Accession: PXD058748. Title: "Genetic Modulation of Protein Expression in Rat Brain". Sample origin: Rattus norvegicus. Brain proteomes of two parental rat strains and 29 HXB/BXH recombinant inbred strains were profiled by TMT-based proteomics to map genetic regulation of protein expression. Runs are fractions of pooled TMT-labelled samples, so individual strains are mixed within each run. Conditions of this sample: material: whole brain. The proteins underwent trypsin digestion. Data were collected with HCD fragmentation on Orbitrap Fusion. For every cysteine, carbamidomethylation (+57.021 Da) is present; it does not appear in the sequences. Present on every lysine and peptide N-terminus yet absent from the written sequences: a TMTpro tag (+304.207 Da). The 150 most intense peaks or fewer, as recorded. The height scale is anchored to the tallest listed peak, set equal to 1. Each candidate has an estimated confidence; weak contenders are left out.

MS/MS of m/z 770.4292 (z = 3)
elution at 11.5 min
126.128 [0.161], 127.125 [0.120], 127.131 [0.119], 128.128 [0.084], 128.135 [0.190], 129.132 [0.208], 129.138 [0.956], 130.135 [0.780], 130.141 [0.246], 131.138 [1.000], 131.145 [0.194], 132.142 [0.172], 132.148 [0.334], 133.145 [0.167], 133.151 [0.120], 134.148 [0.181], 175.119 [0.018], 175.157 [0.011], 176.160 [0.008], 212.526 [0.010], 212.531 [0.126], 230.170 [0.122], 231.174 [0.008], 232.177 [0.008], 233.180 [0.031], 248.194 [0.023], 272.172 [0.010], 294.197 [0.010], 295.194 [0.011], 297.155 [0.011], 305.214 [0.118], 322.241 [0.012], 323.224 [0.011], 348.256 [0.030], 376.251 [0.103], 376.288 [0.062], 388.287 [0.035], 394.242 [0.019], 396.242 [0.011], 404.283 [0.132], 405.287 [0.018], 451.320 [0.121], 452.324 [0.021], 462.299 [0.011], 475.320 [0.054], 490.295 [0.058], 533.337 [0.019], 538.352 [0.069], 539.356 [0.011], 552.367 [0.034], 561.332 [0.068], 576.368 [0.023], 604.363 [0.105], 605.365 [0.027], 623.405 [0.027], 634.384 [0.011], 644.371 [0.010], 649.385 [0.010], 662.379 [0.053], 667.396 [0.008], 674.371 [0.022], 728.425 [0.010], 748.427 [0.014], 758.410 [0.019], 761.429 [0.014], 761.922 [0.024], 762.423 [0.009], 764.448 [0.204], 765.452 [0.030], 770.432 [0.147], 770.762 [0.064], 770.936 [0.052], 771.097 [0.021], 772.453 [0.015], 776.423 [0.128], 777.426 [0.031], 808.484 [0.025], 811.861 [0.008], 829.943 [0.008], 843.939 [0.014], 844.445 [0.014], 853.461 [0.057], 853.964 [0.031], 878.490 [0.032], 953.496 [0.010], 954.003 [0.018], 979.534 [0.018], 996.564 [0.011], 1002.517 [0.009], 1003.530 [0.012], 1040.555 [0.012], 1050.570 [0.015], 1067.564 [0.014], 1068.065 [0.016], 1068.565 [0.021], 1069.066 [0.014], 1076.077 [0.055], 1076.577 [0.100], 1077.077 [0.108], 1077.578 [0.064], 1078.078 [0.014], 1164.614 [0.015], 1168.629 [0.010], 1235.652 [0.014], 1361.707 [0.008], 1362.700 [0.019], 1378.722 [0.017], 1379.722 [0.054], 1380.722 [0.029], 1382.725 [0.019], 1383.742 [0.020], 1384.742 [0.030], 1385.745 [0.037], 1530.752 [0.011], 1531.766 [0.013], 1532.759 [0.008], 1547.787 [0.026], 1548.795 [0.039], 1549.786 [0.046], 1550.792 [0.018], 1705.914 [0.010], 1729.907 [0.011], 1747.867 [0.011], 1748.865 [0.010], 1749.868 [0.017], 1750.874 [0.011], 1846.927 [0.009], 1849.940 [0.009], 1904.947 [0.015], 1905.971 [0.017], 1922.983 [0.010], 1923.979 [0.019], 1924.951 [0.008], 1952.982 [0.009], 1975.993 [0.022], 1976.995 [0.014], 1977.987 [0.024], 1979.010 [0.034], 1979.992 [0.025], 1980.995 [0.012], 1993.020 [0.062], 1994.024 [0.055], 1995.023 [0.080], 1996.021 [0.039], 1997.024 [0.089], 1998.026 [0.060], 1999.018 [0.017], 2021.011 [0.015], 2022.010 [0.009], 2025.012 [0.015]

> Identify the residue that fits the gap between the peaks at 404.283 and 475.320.
Between the peaks lies a gap of 71.037, matching alanine (A), for which the residue mass is 71.037.

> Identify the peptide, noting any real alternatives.
VAEPAQREQSTGQATK [very strong, 99%]

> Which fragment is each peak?
reporter at 126.128, reporter at 127.125, reporter at 127.131, reporter at 128.128, reporter at 128.135, reporter at 129.132, reporter at 129.138, reporter at 130.135, reporter at 130.141, reporter at 131.138, reporter at 131.145, reporter at 132.142, reporter at 132.148, reporter at 133.145, reporter at 133.151, reporter at 134.148, PAQ internal at 297.155, whole tag at 305.214, a1 at 376.288, b1 at 404.283, b1 isotope at 405.287, y1 at 451.320, y1 isotope at 452.324, b2 at 475.320, y2 at 552.367, a3 at 576.368, b3 at 604.363, b3 isotope at 605.365, y3 at 623.405, precursor 3+ at 770.432, precursor 3+ isotope at 770.762, precursor 3+ 2nd isotope at 771.097, b5 at 772.453, y5 at 808.484, b13 2+ at 843.939, b13 2+ isotope at 844.445, y13 2+ at 853.461, y13 2+ isotope at 853.964, y15 2+ at 953.496, y15 2+ isotope at 954.003, y7-NH3 at 979.534, y7 at 996.564, b8-NH3 at 1168.629, y9-H2O at 1235.652, b10-H2O at 1382.725, y13 at 1705.914